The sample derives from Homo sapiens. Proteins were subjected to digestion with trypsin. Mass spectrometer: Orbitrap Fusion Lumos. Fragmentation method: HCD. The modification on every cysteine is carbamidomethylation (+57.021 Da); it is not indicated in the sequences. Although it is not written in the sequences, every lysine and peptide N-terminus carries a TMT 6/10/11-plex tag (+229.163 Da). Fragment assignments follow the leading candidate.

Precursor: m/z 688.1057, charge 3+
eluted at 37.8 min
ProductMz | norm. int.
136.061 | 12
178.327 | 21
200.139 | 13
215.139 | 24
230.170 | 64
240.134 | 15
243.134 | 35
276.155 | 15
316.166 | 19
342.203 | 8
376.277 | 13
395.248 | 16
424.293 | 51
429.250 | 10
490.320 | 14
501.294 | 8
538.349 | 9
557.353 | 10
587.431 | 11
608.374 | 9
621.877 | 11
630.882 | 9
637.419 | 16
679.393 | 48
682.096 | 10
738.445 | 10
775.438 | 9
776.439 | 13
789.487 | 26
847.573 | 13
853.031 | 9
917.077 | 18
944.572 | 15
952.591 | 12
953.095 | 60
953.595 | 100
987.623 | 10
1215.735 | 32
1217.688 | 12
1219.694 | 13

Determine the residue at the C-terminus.
Lysine, symbol K.

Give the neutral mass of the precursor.
Neutral mass = 3 × (m/z − 1.00728) = 2061.295 Da.

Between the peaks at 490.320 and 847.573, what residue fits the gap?
Observed 357.253, residue mass 357.258, matched to lysine (K) with a TMT 6/10/11-plex tag.

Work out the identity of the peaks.
230.170 [tag ion], 376.277 [y1], 395.248 [b3^2+], 424.293 [y4^2+], 490.320 [y3], 538.349 [y6^2+], 587.431 [b1], 608.374 [b7^2+], 637.419 [y8^2+], 682.096 [parent-18^3+], 738.445 [y10^2+], 789.487 [b3], 847.573 [y4], 987.623 [b5], 1215.735 [b7]

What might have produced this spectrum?
KSDVVLDKGGK
Match probability: 99%

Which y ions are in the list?
y1, y3, y4, y6, y8 and y10.